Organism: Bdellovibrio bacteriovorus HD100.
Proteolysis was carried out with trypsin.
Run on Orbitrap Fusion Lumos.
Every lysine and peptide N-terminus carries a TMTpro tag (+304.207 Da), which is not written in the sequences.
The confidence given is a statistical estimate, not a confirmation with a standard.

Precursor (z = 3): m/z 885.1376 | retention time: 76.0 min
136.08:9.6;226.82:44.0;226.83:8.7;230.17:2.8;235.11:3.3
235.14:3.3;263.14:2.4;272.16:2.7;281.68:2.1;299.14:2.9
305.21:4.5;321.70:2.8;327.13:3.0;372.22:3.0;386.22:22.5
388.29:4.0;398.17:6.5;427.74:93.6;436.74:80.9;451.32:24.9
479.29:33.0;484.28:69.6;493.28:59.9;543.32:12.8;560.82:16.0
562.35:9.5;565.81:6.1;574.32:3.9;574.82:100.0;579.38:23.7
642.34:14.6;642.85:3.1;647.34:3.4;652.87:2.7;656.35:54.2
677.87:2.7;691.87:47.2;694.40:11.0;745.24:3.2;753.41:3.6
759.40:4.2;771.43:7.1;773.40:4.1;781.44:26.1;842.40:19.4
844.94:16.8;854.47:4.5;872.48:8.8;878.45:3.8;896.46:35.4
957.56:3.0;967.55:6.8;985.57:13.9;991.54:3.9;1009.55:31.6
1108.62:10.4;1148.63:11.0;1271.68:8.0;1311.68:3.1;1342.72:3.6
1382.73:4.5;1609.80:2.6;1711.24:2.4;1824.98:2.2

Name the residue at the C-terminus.
K, lysine.

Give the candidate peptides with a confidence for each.
THVETIYYAYVLDSDQK [0.99]

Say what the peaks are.
immonium Y at 136.08 | int. YA at 235.11 | int. YV-CO at 235.14 | int. YV at 263.14 | b2^2 at 272.16 | y2-NH3^2 at 281.68 | int. YY-CO at 299.14 | intact tag at 305.21 | b3^2 at 321.70 | int. YY at 327.13 | b4^2 at 386.22 | int. YYA at 398.17 | b5-H2O^2 at 427.74 | b5^2 at 436.74 | y1 at 451.32 | b6-H2O^2 at 484.28 | b6^2 at 493.28 | b2 at 543.32 | y2-NH3 at 562.35 | b7-H2O^2 at 565.81 | b7^2 at 574.82 | y2 at 579.38 | b8-H2O^2 at 647.34 | b8^2 at 656.35 | b9^2 at 691.87 | y3 at 694.40 | b4 at 771.43 | b10^2 at 773.40 | y4 at 781.44 | b5-H2O at 854.47 | b5 at 872.48 | y5-H2O at 878.45 | y5 at 896.46 | a6 at 957.56 | b6-H2O at 967.55 | b6 at 985.57 | y6-H2O at 991.54 | y6 at 1009.55 | y7 at 1108.62 | b7 at 1148.63 | y8 at 1271.68 | b8 at 1311.68 | y9 at 1342.72 | b9 at 1382.73

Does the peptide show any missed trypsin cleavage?
No missed sites.

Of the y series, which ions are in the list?
y1, y2, y3, y4, y5, y6, y7, y8 and y9.

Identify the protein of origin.
Magnesium transporter MgtE (mgtE, Q6MK67), residues 149 to 165.